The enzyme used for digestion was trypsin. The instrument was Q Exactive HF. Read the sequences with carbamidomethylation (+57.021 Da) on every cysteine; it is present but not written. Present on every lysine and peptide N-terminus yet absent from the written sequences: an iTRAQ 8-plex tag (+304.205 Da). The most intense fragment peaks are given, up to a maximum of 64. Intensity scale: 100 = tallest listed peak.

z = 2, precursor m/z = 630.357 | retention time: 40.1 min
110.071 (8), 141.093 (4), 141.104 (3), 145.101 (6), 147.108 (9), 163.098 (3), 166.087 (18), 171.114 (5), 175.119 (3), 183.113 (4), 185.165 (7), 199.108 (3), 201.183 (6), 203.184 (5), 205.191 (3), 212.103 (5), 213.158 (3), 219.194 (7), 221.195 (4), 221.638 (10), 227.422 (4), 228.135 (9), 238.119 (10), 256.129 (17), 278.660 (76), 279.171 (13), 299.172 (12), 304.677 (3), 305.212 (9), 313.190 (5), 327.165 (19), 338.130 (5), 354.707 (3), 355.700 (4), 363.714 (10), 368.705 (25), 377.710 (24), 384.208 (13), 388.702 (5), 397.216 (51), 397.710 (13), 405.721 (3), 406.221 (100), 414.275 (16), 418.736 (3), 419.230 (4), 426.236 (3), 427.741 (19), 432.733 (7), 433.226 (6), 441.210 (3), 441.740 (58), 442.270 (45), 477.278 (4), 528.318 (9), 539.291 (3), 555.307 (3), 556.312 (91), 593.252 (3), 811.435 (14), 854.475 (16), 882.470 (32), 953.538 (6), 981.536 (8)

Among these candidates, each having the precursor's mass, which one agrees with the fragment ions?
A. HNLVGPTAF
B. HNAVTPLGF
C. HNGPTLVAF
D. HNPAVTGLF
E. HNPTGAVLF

E, sequence HNPTGAVLF.

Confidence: 99%
Peak labels: 110.071: Imm-H, 166.087: y1, 171.114: int. AV, 185.165: int. VL-CO, 199.108: int. PT, 212.103: int. NP, 213.158: int. VL, 228.135: int. GAV, 238.119: int. PTG-H2O, 256.129: int. PTG, 279.171: y2, 305.212: cleaved tag, 327.165: int. PTGA, 368.705: b4-H2O^2, 377.710: b4^2, 397.216: b5-H2O^2, 397.710: b5-NH3^2, 406.221: b5^2, 414.275: a1, 426.236: int. PTGAV, 432.733: b6-H2O^2, 433.226: b6-NH3^2, 441.740: b6^2, 442.270: b1, 528.318: a2, 539.291: b2-NH3, 556.312: b2, 811.435: b5, 854.475: a6, 882.470: b6, 953.538: a7, 981.536: b7